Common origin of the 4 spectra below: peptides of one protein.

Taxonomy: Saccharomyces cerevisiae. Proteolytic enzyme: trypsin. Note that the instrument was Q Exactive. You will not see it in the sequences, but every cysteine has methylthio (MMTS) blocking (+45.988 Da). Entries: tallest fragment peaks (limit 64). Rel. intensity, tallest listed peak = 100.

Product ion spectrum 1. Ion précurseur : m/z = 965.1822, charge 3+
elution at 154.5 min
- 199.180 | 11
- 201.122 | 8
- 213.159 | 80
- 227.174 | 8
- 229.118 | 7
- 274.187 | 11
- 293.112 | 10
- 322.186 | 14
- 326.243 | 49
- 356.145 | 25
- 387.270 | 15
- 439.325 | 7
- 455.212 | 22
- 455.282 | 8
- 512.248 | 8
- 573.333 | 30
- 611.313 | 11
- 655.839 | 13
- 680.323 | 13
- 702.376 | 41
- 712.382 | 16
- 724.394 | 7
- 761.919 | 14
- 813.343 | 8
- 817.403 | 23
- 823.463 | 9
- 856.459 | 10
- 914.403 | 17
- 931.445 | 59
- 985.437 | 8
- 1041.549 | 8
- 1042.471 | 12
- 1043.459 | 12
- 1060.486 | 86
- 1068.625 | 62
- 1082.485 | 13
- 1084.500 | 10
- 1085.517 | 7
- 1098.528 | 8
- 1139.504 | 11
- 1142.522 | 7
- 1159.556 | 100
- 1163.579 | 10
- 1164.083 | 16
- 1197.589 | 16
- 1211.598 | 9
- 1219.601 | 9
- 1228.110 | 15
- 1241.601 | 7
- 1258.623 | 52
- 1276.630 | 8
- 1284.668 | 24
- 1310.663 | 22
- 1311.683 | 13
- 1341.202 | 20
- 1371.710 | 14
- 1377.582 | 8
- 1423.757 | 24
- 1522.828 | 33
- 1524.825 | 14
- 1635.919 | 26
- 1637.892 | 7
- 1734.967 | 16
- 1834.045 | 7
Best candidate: LVIIENMVRPEEVLVVENDEGEIVR - 99%
What each peak is: 199.18 II-CO internal, 201.12 EV-CO internal, 213.16 b2, 227.17 II internal, 229.12 EV internal, 274.19 y2, 326.24 b3, 356.15 PEE internal, 387.27 y3, 439.33 b4, 455.21 PEEV internal, 455.28 VIIE internal, 512.25 RPEE internal, 573.33 y5, 702.38 y6, 712.38 b12++, 761.92 b13++, 817.40 y7, 931.45 y8, 1042.47 y9-H2O, 1043.46 y9-NH3, 1060.49 y9, 1068.63 b9, 1142.52 y10-NH3, 1159.56 y10, 1163.58 y20++, 1164.08 y20++ iso1, 1219.60 y21-NH3++, 1228.11 y21++, 1241.60 y11-NH3, 1258.62 y11, 1341.20 y23++, 1371.71 y12, 1423.76 b12, 1522.83 b13, 1635.92 b14, 1734.97 b15, 1834.05 b16

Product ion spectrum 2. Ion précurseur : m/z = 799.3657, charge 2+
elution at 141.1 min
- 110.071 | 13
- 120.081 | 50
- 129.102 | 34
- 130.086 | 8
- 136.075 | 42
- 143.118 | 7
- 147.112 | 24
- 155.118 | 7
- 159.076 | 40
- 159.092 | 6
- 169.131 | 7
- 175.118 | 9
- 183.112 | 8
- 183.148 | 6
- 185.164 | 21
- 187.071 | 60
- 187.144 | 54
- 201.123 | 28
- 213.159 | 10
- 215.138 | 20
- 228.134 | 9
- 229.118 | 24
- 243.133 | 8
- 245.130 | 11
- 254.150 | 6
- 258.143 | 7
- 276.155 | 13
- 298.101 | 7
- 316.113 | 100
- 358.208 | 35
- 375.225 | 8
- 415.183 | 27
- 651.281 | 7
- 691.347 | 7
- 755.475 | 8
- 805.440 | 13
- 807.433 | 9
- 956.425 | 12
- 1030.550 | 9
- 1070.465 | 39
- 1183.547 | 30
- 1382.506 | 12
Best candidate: DAEVLNCMTTVVEK - 99%
What each peak is: 129.10 y1-H2O, 130.09 y1-NH3, 147.11 y1, 159.08 a2, 183.11 TV-H2O internal, 185.16 VL-CO internal, 187.07 b2, 201.12 TV internal, 213.16 VL internal, 228.13 LN internal, 229.12 EV internal, 258.14 y2-H2O, 276.16 y2, 298.10 b3-H2O, 316.11 b3, 375.23 y3, 415.18 b4, 807.43 y7, 956.43 y8, 1070.47 y9, 1183.55 y10

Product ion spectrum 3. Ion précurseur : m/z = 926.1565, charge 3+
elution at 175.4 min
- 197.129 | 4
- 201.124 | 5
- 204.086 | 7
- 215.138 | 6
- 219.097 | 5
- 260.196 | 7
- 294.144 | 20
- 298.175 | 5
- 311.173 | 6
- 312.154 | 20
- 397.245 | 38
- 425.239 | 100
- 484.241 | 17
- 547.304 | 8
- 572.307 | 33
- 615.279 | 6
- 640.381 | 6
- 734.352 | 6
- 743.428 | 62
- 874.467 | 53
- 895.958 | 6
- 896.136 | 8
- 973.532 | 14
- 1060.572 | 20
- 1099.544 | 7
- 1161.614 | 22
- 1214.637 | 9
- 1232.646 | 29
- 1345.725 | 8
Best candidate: (pyro)-QTVLFFQNTLQQIATSVMPVTADLK - 99%
What each peak is: 197.13 PV internal, 201.12 TV internal, 215.14 TL internal, 260.20 y2, 294.14 b3-H2O, 298.18 PVT internal, 312.15 b3, 397.25 a4, 425.24 b4, 484.24 PVTAD internal, 547.30 y5, 572.31 b5, 743.43 y7, 874.47 y8, 973.53 y9, 1060.57 y10, 1161.61 y11, 1214.64 y12-H2O, 1232.65 y12, 1345.73 y13

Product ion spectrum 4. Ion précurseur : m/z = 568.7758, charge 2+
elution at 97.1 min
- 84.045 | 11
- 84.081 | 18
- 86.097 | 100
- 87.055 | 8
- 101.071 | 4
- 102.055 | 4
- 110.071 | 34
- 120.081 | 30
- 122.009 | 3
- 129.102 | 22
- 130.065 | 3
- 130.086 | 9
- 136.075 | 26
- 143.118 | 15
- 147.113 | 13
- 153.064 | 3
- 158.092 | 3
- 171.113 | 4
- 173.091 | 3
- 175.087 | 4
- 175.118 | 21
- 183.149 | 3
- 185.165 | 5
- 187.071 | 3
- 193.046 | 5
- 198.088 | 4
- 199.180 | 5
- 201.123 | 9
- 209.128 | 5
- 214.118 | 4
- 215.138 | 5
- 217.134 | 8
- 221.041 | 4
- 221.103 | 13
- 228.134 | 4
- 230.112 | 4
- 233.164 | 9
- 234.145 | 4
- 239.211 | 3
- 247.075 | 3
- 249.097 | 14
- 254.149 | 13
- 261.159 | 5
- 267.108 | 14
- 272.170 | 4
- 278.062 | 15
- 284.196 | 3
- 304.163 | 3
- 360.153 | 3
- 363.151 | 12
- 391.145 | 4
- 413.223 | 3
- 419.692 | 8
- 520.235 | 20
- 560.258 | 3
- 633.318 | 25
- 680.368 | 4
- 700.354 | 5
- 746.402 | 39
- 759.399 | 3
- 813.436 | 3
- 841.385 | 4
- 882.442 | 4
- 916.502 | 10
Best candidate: ACGIIISEER - 99%
What each peak is: 84.05 immonium E-H2O, 86.10 immonium L/I, 102.06 immonium E, 158.09 y1-NH3, 175.12 y1, 193.05 a2, 221.04 b2, 278.06 b3, 284.20 GII internal, 304.16 y2, 363.15 a4, 391.15 b4, 520.24 y4, 560.26 precursor-NH3++, 633.32 y5, 746.40 y6, 916.50 y8

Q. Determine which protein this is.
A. Exportin-1 (CRM1, P30822).

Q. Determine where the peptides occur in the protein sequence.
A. QTVLFFQNTLQQIATSVMPVTADLK (274-298), LVIIENMVRPEEVLVVENDEGEIVR (429-453), ACGIIISEER (647-656), DAEVLNCMTTVVEK (808-821).

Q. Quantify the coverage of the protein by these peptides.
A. 74 of 1084 residues, which is 7%.